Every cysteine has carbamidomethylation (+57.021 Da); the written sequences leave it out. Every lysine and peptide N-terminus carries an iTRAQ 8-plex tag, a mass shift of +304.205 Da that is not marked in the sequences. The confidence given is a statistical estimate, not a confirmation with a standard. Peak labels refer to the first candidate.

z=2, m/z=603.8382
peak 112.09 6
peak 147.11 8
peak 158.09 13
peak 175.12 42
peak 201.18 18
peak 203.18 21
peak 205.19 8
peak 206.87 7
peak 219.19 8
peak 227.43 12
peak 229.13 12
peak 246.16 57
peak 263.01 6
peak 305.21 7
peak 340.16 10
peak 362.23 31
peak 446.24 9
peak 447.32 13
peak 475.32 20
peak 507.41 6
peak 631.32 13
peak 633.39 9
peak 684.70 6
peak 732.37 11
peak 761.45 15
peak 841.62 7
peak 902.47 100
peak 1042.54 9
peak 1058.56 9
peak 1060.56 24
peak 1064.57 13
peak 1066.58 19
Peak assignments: y1+ at 175.12 | y2+ at 246.16 | y4+ at 446.24 | y6+ at 631.32 | y7+ at 732.37 | b1+ at 362.23 | b2+ at 475.32 | b4+ at 633.39 | b5+ at 761.45 | y1-NH3+ at 158.09 | y2-NH3+ at 229.13 | a2+ at 447.32 | immonium R-NH3 at 112.09 | tag ion at 305.21
Candidates, best first:
  GLTGQAEAR 99%
Mods: only the fixed ones; Chemical formula: C43[13C]7H87N16[15N]O17; Calculated mass: 1205.6671 Da; Mass error: -4.4 ppm; Share of listed intensity explained: 47%; Backbone bonds with an ion: 7 of 8; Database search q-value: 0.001; Neutral mass: 1205.662 Da

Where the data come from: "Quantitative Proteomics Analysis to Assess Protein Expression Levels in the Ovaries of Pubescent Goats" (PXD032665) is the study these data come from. The specimen is from Capra hircus. Sample conditions: strain: Anhui white goat; material: ovary; itraq mix: prepubertal and pubertal ovaries. Peptides were generated by digestion with trypsin. Instrument for these spectra: Q Exactive HF.